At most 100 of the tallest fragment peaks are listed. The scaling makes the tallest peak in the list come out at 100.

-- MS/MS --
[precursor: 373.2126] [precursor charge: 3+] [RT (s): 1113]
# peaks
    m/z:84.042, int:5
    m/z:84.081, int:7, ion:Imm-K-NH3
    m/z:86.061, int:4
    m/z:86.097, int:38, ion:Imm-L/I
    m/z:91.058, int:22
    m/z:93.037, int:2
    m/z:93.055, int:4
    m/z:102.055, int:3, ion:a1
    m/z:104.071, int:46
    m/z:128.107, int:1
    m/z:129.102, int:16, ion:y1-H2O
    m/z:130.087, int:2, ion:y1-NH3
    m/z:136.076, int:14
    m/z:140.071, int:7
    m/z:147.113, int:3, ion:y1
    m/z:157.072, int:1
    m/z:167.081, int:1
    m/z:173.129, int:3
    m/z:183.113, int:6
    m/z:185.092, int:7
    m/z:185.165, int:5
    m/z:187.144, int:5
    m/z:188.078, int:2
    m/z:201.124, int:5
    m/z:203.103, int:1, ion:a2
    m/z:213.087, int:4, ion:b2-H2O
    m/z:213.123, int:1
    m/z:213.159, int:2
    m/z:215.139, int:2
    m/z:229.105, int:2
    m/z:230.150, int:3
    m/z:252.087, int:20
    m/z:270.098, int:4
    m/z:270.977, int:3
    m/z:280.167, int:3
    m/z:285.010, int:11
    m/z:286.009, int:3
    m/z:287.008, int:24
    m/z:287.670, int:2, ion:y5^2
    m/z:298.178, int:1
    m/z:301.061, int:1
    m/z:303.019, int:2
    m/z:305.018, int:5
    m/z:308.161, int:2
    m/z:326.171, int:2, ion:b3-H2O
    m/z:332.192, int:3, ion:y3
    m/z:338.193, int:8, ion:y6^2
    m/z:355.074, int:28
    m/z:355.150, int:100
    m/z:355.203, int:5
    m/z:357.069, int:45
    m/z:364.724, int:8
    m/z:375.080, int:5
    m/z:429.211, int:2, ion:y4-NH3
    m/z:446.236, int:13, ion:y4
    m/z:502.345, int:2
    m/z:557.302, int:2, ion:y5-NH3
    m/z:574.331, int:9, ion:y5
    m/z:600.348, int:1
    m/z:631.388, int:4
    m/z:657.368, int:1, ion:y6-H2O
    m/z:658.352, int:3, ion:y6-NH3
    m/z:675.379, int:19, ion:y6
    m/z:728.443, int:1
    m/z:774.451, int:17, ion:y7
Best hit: ETIVTKNGQK
Conf.: 99%
Mods: none; Elemental formula: C47H84N14O17; Precursor error: +1.9 ppm; Explained intensity: 26%; Bonds covered: 6 of 9; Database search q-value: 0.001; Protein: Tumor suppressor candidate 2 (TUSC2, O75896); Residues: 66-75; Protein's organism: Homo sapiens; Order taken from the database: E1-I3, G8-Q9

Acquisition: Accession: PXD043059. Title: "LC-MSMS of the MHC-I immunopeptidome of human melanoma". Organism: Homo sapiens. Sample details: extract: MHC class I immunoprecipitated peptides. The spectra come from peptides that were not subjected to protease digestion. Analysis was carried out on orbitrap.